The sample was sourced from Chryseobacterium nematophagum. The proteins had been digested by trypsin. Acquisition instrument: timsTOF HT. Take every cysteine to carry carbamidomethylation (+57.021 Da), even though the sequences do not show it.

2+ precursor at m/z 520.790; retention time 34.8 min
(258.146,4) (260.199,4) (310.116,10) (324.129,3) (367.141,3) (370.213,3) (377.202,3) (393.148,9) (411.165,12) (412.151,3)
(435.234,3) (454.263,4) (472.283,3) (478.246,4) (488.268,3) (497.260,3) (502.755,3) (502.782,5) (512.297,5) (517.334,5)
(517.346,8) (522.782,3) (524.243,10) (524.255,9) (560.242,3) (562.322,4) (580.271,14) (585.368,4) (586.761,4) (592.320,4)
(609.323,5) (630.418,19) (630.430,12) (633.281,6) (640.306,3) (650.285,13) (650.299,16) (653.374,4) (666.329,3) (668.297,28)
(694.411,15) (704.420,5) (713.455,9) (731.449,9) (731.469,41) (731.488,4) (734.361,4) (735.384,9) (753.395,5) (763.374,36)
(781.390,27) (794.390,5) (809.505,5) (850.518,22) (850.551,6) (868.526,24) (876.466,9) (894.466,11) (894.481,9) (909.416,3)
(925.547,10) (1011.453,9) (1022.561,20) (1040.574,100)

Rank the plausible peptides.
#1 DGHTLGSLLK, probability 0.99

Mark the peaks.
260.199: y2
517.334: y5
630.418: y6
731.469: y7
868.526: y8
925.547: y9
310.116: b3
411.165: b4
524.243: b5
668.297: b7
781.390: b8
894.466: b9
713.455: y7-H2O
850.518: y8-H2O
454.263: y9-H2O^2
393.148: b4-H2O
650.285: b7-H2O
763.374: b8-H2O
876.466: b9-H2O
640.306: a7
753.395: a8
1040.574: p
258.146: int LGS

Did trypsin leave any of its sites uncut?
Zero.

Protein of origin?
T9SS C-terminal target domain-containing protein (D1632_03715, A0A3M7LG42), residues 118 to 127; it is shared, with other genes numbering 1.